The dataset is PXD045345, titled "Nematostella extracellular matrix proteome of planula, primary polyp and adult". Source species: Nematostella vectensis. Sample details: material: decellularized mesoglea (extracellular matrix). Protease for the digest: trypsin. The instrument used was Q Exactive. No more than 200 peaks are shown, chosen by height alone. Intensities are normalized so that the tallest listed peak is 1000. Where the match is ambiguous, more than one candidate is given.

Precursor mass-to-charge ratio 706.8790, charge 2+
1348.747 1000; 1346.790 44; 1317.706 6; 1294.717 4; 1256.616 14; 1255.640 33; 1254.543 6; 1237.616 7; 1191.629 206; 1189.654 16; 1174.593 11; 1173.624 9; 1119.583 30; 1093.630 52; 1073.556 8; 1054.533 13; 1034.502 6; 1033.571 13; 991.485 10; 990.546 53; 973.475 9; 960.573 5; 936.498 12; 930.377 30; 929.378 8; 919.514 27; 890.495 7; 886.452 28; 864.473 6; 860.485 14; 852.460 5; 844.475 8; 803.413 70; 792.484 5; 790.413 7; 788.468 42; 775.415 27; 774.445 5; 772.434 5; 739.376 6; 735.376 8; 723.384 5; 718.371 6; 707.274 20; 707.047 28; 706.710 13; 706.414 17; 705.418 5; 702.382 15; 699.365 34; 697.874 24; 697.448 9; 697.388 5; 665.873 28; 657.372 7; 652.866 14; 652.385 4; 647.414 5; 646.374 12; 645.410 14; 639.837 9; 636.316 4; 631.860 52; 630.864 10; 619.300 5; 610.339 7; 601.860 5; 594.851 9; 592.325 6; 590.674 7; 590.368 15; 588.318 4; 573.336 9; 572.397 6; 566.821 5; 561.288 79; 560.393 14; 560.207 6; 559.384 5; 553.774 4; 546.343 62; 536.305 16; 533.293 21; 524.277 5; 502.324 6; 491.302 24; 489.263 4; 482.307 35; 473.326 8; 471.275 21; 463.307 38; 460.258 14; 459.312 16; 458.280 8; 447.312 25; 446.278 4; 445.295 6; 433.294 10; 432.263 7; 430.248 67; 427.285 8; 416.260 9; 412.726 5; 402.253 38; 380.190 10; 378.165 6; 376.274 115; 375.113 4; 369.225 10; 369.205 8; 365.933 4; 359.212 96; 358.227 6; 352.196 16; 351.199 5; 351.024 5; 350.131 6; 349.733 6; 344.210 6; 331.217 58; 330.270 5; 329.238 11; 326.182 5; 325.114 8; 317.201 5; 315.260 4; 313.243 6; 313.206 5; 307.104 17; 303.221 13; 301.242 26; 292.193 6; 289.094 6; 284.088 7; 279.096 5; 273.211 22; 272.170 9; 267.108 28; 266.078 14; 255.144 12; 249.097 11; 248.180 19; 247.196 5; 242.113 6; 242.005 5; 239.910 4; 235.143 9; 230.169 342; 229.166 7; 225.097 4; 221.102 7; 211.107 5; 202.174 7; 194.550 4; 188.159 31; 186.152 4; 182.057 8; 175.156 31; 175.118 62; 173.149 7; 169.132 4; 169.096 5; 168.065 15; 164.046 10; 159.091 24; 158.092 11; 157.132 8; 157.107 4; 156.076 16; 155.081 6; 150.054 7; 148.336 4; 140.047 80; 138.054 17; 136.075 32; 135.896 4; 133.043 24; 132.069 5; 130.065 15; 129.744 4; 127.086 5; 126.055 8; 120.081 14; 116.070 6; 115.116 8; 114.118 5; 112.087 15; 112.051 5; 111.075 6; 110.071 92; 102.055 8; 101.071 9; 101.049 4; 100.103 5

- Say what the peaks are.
  y1 376.274
y2 463.307
y3 610.339
y4 739.376
y5 852.460
b1 359.212
b2 430.248
b3 561.288
b5 803.413
y2-H2O 445.295
y2-NH3 446.278
y3-CH4SO 546.343
y3-H2O 592.325
y5-CH4SO 788.468
y6-CH4SO 919.514
y7-CH4SO 990.546
b6-CH4SO 886.452
a1 331.217
a2 402.253
a3 533.293
a5 775.415
p-H2O++ 697.874
E immonium 102.055
whole tag 230.169

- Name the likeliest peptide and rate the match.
  (tmt)-EAMLEM(ox)SK(tmt), probability 99%

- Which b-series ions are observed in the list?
  b1, b2, b3 and b5.

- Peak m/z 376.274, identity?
  Ion y1 is the peak at m/z 376.274: the last residue (K), charge 1+.

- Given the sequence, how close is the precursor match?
  Calc. m/z 706.8801, error -1.6 ppm.

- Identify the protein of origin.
  Uncharacterized protein (NEMVEDRAFT_v1g239814, A7RPN4), residues 375 to 382.